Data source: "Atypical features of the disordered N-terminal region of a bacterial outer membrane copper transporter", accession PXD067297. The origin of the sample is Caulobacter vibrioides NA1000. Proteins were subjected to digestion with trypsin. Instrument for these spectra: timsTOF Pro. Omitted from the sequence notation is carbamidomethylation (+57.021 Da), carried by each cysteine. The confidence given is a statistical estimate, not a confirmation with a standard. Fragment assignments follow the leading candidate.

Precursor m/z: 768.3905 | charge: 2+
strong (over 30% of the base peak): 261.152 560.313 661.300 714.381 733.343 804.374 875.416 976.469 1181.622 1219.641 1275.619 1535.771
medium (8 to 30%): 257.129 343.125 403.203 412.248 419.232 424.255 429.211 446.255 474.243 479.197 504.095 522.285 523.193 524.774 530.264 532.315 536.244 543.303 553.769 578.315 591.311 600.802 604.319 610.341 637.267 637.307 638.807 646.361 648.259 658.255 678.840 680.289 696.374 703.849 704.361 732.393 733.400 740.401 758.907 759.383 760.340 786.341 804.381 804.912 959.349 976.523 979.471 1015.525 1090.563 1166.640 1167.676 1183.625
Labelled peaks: 733.343 is y_6; 804.381 is y_7 +A; 875.416 is y_8 +A; 976.469 is y_9 +T; 1275.619 is y_12 +GEL; 560.313 is b_5; 732.393 is b_7 +TA; 600.802 is y_11-H2O(2+); 429.211 is b_4-H2O; 714.381 is b_7-H2O; 532.315 is a_5; 759.383 is precursor-H2O(2+); 1535.771 is precursor
Plausible peptides:
1) FLGELTAADVQESR | 90%
Modifications: none
Molecular formula: C66H106N18O24
Bond coverage: 5 of 13
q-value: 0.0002
Source protein: Alpha2 macroglobulin domain-containing extracellular protein (CCNA_03686, A0A0H3CDR9)
Location: 1613-1626
Species: Caulobacter vibrioides
Precursor neutral mass: 1534.766 Da
Order not shown by the fragments: F1-L2, G3-L5, D9-R14